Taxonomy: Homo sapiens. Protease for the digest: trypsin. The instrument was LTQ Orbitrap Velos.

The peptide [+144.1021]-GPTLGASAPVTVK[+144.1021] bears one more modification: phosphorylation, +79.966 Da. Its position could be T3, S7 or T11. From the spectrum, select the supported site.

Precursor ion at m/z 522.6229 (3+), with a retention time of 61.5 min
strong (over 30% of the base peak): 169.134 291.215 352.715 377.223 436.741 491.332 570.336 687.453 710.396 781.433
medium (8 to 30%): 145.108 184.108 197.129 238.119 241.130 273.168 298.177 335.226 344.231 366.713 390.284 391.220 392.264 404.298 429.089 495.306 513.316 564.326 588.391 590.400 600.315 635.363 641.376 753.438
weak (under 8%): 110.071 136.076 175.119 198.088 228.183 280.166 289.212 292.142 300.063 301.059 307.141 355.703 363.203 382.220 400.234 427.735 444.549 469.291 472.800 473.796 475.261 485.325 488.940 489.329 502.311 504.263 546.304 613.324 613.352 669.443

The modified residue is S7: [+144.1021]-GPTLGAS[+79.9663]APVTVK[+144.1021]. The fragment evidence, b4 at 513.316, b5 at 570.336 and b6 at 641.376, agrees with S7 but not with T3. The evidence from y3 at 491.332, y4 at 590.400 and y5 at 687.453 fits S7 and not T11.

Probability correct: 99%
Marked peaks: whole tag (145.11) | int(PV-28) (169.13) | int(PV) (197.13) | int(PVT-18) (280.17) | y1 (291.22) | int(PVT) (298.18) | y5-18^2 (335.23) | y5^2 (344.23) | b3-18 (382.22) | y2 (390.28) | b3 (400.23) | a4 (485.33) | y3 (491.33) | b4-18 (495.31) | b4 (513.32) | b5 (570.34) | y4 (590.40) | b6 (641.38) | y5-18 (669.44) | y5 (687.45) | b7-98 (710.40) | b8-98 (781.43)